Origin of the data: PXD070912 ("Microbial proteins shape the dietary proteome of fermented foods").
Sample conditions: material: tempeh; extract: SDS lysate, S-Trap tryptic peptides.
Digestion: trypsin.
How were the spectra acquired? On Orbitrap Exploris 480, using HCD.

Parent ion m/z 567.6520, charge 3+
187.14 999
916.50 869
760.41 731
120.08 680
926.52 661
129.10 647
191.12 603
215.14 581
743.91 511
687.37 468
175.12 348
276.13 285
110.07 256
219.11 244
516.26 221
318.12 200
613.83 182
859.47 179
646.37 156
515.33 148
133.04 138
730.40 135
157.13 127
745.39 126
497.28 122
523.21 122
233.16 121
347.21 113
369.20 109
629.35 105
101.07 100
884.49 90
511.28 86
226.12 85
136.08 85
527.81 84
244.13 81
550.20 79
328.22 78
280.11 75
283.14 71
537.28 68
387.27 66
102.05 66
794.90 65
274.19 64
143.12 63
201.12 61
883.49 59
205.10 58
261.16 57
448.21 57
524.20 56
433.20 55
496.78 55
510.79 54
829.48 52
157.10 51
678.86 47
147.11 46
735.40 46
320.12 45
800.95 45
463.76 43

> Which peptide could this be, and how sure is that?
1) TLLFGDKPVTIFGHR, very high, 99%

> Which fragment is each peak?
immonium H = 110.07 | immonium F = 120.08 | y1 = 175.12 | a2 = 187.14 | int. VT = 201.12 | int. FG = 205.10 | b2 = 215.14 | int. LF-CO = 233.16 | int. DK = 244.13 | int. LF = 261.16 | int. FGD = 320.12 | b3 = 328.22 | y3 = 369.20 | int. LFGD = 433.20 | y8^2 = 463.76 | y4 = 516.26 | y9^2 = 527.81 | y11^2 = 613.83 | y5 = 629.35 | y12-NH3^2 = 678.86 | y12^2 = 687.37 | y6 = 730.40 | y13^2 = 743.91 | y8 = 926.52